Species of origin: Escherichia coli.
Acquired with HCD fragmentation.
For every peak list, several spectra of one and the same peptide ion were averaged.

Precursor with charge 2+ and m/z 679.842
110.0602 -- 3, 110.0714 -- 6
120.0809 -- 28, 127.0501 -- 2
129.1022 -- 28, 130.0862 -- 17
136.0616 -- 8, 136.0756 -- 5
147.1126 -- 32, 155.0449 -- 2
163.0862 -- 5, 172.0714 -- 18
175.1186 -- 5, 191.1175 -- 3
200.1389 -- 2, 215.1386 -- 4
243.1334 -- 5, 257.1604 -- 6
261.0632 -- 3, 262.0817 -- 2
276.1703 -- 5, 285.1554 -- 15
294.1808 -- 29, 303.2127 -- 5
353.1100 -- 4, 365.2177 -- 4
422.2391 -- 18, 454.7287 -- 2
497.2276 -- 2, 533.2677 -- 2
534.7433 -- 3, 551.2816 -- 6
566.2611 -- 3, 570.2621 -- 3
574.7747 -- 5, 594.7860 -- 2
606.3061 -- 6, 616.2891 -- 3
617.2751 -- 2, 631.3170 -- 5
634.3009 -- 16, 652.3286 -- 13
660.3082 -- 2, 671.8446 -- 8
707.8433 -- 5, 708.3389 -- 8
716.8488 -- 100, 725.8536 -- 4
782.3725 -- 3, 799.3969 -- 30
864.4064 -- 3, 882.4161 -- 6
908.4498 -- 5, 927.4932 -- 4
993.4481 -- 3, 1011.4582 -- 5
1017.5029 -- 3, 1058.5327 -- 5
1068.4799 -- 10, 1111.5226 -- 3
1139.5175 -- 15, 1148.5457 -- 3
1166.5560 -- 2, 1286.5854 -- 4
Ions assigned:
147.1126	y1+ +K
294.1808	y2+ +F
365.2177	y3+ +A
422.2391	y4+ +G
551.2816	y5+ +E
652.3286	y6+ +T
799.3969	y7+ +F
927.4932	y8+ +K
172.0714	b2+ +GN
285.1554	b3+ +I
129.1022	y1-H2O+
130.0862	y1-NH3+
276.1703	y2-H2O+
782.3725	y7-NH3+
155.0449	b2-NH3+
257.1604	a3+
120.0809	F immonium
Sequences that fit:
1) GNIM[Oxidation]KFTEGAFK, 0.99
PTMs: oxidation on M4
Theoretical neutral mass: 1357.6700 Da
Intensity explained: 45%
Protein's organism: Escherichia coli